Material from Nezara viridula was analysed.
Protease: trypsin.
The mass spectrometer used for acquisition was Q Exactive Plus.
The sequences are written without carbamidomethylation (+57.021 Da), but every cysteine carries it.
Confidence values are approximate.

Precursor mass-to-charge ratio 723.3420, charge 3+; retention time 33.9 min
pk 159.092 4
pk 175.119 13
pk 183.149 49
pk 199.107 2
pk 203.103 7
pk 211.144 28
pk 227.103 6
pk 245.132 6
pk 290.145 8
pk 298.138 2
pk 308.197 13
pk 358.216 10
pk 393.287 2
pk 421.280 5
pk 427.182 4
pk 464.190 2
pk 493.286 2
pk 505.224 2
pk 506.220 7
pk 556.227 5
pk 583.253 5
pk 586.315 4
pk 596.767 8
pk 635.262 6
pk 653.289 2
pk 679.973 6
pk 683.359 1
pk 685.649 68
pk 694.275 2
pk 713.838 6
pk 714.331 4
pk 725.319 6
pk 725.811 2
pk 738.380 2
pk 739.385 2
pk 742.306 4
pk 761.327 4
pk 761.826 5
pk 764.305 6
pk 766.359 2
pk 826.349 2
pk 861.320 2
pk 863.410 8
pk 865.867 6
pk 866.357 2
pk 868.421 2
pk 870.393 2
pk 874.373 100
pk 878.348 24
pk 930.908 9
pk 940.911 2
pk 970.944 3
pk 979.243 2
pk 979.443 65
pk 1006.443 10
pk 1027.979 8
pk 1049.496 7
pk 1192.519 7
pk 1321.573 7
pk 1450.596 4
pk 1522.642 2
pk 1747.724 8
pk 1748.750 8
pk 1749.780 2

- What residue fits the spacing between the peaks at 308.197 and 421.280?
  Here the gap is 113.083, a match for leucine or isoleucine (L/I) with its residue mass of 113.084.

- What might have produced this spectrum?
  #1 LPPLPEAEEWKNEESEDR | high, 99%

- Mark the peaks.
  y14++ at 874.373, y17+++ at 685.649, y16++ at 979.443, a2+ at 183.149, b2+ at 211.144, y7+ at 878.348, b3+ at 308.197, y1+ at 175.119, y8+ at 1006.443, y15++ at 930.908, y9++ at 596.767, y14+ at 1747.724, y2+ at 290.145, y4+ at 506.220, y10+ at 1321.573, y9+ at 1192.519, y14-NH3++ at 865.867, y5+ at 635.262, y6+ at 764.305, internal PE at 227.103, b4+ at 421.280, internal PEAEE at 556.227, y12++ 13C at 761.826, internal PEAE at 427.182, y12++ at 761.327, imm W at 159.092, internal PEAEEW at 742.306, y11+ at 1450.596, a4+ at 393.287, internal PEA at 298.138, y11++ at 725.811, y7-NH3+ at 861.320, internal PE-CO at 199.107